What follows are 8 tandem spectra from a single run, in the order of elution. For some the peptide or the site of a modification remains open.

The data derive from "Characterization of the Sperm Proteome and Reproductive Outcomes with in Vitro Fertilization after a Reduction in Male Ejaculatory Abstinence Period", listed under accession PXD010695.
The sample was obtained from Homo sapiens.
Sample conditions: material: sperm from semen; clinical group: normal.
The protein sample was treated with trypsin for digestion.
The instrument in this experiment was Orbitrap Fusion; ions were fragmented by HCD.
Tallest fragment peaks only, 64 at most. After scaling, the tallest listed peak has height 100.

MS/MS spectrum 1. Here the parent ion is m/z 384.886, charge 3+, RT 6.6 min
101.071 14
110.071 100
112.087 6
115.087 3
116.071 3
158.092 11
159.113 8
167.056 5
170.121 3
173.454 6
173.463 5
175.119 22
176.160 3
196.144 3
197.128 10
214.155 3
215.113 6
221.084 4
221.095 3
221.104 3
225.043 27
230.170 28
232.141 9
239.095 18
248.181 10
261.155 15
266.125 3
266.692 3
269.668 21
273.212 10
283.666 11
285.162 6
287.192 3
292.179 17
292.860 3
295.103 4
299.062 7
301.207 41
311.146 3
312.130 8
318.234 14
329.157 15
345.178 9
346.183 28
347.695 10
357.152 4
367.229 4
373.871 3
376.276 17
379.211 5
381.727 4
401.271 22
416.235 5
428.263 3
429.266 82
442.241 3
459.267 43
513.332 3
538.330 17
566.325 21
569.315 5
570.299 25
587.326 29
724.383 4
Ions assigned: 175.119 is y1, 232.141 is y2, 346.183 is y3, 459.267 is y4, 587.326 is y5, 724.383 is y6, 301.207 is b1, 429.266 is b2, 566.325 is b3, 283.666 is b3++, 347.695 is b4++, 158.092 is y1-NH3, 215.113 is y2-NH3, 329.157 is y3-NH3, 442.241 is y4-NH3, 570.299 is y5-NH3, 273.212 is a1, 401.271 is a2, 538.330 is a3, 379.211 is prec-NH3+++, 266.125 is int(QH), 101.071 is Imm-Q, 110.071 is Imm-H, 112.087 is Imm-R-NH3, 230.170 is whole tag
Peptide call: (tmt)-AQHQINGR (99%)
Formula: C45[13C]4H82N17[15N]O14; Theoretical neutral mass: 1151.6362 Da; Cleavages seen: 7 of 7; Protein's organism: Homo sapiens; Observed mass: 1151.636 Da

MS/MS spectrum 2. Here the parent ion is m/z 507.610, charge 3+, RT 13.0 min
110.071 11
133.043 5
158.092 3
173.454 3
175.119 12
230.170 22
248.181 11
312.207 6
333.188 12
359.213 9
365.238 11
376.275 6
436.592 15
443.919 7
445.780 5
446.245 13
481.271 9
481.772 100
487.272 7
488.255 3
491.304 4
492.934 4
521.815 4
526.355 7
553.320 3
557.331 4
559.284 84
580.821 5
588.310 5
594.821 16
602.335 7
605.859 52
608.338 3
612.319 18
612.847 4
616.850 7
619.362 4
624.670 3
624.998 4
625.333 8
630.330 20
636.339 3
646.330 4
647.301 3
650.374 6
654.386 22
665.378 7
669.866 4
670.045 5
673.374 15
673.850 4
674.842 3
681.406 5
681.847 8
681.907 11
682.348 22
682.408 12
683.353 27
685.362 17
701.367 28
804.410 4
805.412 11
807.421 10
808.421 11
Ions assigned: 175.119 is y1, 333.188 is y3, 559.284 is y5, 481.772 is b4++, 594.821 is b6++, 673.850 is b8++, 158.092 is y1-NH3, 636.339 is b7-H2O++, 602.335 is int(EK(tmt)D), 230.170 is whole tag
Peptide call: (tmt)-MEK(tmt)DPETGR (75%)
Observed mass: 1519.808 Da

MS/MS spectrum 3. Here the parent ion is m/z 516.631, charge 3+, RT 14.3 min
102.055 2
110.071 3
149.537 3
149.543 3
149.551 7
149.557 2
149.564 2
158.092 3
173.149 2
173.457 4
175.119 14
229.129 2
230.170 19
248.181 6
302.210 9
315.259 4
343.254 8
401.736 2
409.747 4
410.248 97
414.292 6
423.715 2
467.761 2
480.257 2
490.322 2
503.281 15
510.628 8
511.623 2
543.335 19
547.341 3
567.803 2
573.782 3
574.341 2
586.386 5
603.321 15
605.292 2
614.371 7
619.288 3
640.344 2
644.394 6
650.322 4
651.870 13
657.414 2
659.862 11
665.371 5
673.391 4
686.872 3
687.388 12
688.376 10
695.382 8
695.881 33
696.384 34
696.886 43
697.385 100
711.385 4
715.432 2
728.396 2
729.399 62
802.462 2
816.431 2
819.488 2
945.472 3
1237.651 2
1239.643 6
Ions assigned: 175.119 is y1, 302.210 is y3++, 819.488 is y5, 410.248 is y5++, 467.761 is y6++, 503.281 is y7++, 567.803 is y8++, 603.321 is y9++, 343.254 is b1, 414.292 is b2, 543.335 is b3, 614.371 is b4, 729.399 is b5, 816.431 is b6, 945.472 is b7, 651.870 is b8++, 687.388 is b9++, 158.092 is y1-NH3, 229.129 is y2-NH3, 586.386 is y3-NH3, 715.432 is y4-NH3, 802.462 is y5-NH3, 401.736 is y5-NH3++, 711.385 is b5-H2O, 315.259 is a1, 510.628 is prec-H2O+++, 574.341 is int(SEK(tmt)), 102.055 is Imm-E, 230.170 is whole tag
Peptide call: (tmt)-LAEADSEK(tmt)AR (99%)
Formula: C60[13C]8H116N16[15N]2O22; Theoretical neutral mass: 1546.8721 Da; Cleavages seen: 9 of 9; Protein's organism: Homo sapiens; Observed mass: 1546.871 Da

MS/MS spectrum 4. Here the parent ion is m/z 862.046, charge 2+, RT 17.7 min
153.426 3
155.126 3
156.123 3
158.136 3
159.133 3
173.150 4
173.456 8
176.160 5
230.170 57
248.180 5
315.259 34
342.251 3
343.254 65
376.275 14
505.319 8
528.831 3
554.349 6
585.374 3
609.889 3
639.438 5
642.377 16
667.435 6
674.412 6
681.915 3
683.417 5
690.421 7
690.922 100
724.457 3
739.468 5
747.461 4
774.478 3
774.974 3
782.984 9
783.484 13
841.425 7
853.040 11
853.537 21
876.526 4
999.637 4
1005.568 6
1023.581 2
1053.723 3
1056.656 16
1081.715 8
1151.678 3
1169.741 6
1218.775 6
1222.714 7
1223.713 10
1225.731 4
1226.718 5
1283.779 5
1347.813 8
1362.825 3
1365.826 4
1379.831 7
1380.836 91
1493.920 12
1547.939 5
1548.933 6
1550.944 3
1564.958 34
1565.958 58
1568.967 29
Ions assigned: 376.275 is y1, 505.319 is y2, 642.377 is y3, 999.637 is y4, 1056.656 is y5, 528.831 is y5++, 1169.741 is y6, 585.374 is y6++, 1283.779 is y7, 1380.836 is y8, 690.922 is y8++, 343.254 is b1, 554.349 is b3, 667.435 is b4, 724.457 is b5, 1081.715 is b6, 1218.775 is b7, 609.889 is b7++, 1347.813 is b8, 674.412 is b8++, 1362.825 is y8-H2O, 681.915 is y8-H2O++, 315.259 is a1, 639.438 is a4, 1053.723 is a6, 853.040 is prec-H2O++, 853.537 is prec-NH3++, 739.468 is int(PNLGK(tmt)), 876.526 is int(PNLGK(tmt)H), 230.170 is whole tag
Peptide call: (tmt)-LPNLGK(tmt)HEK(tmt) (99%)
Formula: C70[13C]12H138N17[15N]3O19; Theoretical neutral mass: 1722.0761 Da; Cleavages seen: 8 of 8; Protein's organism: Homo sapiens; Observed mass: 1722.077 Da

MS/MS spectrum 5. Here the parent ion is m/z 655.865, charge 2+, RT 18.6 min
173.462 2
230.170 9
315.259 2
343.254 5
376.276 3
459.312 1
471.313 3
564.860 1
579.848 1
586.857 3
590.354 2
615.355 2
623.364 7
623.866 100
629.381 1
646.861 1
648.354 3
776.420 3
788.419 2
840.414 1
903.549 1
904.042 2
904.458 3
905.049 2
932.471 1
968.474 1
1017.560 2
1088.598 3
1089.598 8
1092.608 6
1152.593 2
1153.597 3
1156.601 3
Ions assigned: 376.276 is y1, 840.414 is y5, 968.474 is y6, 343.254 is b1, 471.313 is b2, 788.419 is b5, 459.312 is y2-CH4SO, 590.354 is y3-CH4SO, 776.420 is y5-CH4SO, 315.259 is a1, 623.866 is prec-CH4SO++, 646.861 is prec-H2O++, 230.170 is whole tag
Peptide call: (tmt)-LQGEMM(ox)K(tmt) (85%)
Formula: C50[13C]8H101N11[15N]2O16S2; Theoretical neutral mass: 1309.7140 Da; Cleavages seen: 4 of 6; Protein's organism: Homo sapiens; Observed mass: 1309.715 Da

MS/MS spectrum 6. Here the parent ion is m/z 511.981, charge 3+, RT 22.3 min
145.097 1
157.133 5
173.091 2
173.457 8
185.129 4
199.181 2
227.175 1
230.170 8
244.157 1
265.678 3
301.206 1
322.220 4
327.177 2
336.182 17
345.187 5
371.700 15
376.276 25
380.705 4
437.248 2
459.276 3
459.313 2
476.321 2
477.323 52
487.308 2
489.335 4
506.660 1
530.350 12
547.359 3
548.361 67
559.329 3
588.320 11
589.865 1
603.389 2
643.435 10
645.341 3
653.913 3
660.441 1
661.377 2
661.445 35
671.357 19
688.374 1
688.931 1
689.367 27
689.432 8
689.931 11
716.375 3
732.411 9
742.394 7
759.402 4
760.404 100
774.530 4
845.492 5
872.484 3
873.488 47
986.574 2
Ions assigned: 376.276 is y1, 477.323 is y2, 548.361 is y3, 661.445 is y4, 774.530 is y5, 301.206 is b1, 459.276 is b3, 588.320 is b4, 689.367 is b5, 760.404 is b6, 873.488 is b7, 986.574 is b8, 459.313 is y2-H2O, 530.350 is y3-H2O, 265.678 is y3-H2O++, 643.435 is y4-H2O, 322.220 is y4-H2O++, 671.357 is b5-H2O, 742.394 is b6-H2O, 661.377 is a5, 732.411 is a6, 845.492 is a7, 145.097 is int(TA-CO), 157.133 is int(AI-CO), 173.091 is int(TA), 185.129 is int(AI), 199.181 is int(IL-CO), 227.175 is int(IL), 230.170 is whole tag
Peptide call: (tmt)-AGTETAILATK(tmt) (99%)
Formula: C62[13C]8H122N14[15N]2O21; Theoretical neutral mass: 1532.9180 Da; Cleavages seen: 9 of 10; Protein's organism: Homo sapiens; Observed mass: 1532.921 Da

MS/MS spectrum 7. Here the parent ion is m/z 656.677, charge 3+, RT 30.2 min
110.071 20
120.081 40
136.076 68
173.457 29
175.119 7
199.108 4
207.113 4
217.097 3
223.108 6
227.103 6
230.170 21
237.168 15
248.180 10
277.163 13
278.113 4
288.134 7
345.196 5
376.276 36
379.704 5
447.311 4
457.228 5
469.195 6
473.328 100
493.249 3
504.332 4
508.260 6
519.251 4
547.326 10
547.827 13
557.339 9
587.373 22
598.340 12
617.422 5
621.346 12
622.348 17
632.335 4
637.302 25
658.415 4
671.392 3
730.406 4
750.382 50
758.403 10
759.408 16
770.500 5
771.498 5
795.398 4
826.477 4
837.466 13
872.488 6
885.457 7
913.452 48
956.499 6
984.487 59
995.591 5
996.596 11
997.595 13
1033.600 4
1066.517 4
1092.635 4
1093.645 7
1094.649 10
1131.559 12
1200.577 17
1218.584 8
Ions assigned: 376.276 is y1, 473.328 is y2, 237.168 is y2++, 587.373 is y3, 837.466 is y5, 637.302 is b3, 750.382 is b4, 913.452 is b5, 984.487 is b6, 1131.559 is b7, 1218.584 is b8, 1200.577 is b8-H2O, 885.457 is a5, 956.499 is a6, 278.113 is int(YN), 120.081 is Imm-F, 136.076 is Imm-Y, 230.170 is whole tag
Peptide call: (tmt)-YEDLYAFSYNPK(tmt) (98%)
Formula: C88[13C]8H136N16[15N]2O26; Theoretical neutral mass: 1967.0082 Da; Cleavages seen: 9 of 11; Protein's organism: Homo sapiens; Observed mass: 1967.009 Da

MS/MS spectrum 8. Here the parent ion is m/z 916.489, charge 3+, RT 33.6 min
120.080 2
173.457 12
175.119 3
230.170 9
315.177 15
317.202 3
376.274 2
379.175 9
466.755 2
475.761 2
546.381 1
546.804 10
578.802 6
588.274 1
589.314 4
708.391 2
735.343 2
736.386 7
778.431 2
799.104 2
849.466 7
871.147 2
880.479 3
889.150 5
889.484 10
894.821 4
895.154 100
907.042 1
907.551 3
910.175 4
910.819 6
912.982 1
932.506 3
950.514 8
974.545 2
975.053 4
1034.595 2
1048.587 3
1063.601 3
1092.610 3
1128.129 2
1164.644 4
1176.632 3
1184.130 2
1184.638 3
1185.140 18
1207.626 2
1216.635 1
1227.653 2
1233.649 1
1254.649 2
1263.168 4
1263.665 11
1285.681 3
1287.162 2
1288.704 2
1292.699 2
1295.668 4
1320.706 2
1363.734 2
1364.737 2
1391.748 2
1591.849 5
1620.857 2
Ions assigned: 175.119 is y1, 379.175 is y3, 578.802 is y8++, 317.202 is b1, 589.314 is b4, 736.386 is b5, 849.466 is b6, 950.514 is b7, 1063.601 is b8, 1164.644 is b9, 1292.699 is b10, 1363.734 is b11, 1591.849 is b13, 975.053 is b14++, 1048.587 is b15++, 1185.140 is b18++, 1287.162 is b20++, 315.177 is y3-CH4SO, 588.274 is y6-CH4SO, 735.343 is y7-CH4SO, 546.804 is y8-CH4SO++, 1207.626 is y9-CH4SO, 1320.706 is y10-CH4SO, 1391.748 is y11-CH4SO, 1620.857 is y13-CH4SO, 932.506 is b7-H2O, 1176.632 is b18-NH3++, 708.391 is a5, 895.154 is prec-CH4SO+++, 910.819 is prec-NH3+++, 120.080 is Imm-F, 230.170 is whole tag, 1364.737 is b11 isotope
Peptide call: (tmt)-STGNFLTLTQAIDK(tmt)FSADGM(ox)R (99%)
Formula: C114[13C]8H197N29[15N]2O38S; Theoretical neutral mass: 2746.4366 Da; Cleavages seen: 14 of 20; Protein's organism: Homo sapiens; Observed mass: 2746.445 Da